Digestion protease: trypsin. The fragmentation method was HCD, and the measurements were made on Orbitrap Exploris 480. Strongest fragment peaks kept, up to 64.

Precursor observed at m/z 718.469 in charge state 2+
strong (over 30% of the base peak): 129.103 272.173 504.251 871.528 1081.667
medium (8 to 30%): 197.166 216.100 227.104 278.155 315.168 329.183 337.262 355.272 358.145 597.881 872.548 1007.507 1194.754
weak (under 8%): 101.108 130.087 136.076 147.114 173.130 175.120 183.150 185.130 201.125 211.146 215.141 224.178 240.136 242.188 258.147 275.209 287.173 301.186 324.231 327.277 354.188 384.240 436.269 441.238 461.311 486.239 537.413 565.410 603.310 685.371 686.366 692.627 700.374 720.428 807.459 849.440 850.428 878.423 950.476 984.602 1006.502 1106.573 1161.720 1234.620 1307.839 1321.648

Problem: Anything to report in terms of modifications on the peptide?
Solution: No modifications to list.

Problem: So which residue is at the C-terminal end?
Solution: Lysine, K.

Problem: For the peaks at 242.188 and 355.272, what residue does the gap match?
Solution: The difference is 113.084, which corresponds to leucine or isoleucine (L/I), residue mass 113.084.

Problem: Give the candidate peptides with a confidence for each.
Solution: KILPIPAIEVSKK, 99%

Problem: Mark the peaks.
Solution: 101.11 a1; 129.10 y1-H2O; 130.09 y1-NH3; 147.11 y1; 224.18 b2-H2O; 242.19 b2; 275.21 y2; 324.23 int(ILP); 327.28 a3; 337.26 b3-H2O; 355.27 b3; 436.27 y8++; 461.31 y4; 537.41 a5; 565.41 b5; 597.88 y11++; 871.53 y8; 1081.67 y10; 1161.72 b11; 1194.75 y11; 1307.84 y12
Probable co-eluting peptide: ISGAVGTYANIDPR/2 at m/z 717.37, with 175.12 y1; 201.13 b2; 258.15 b3; 272.17 y2; 329.18 b4; 685.37 y6; 1006.50 y9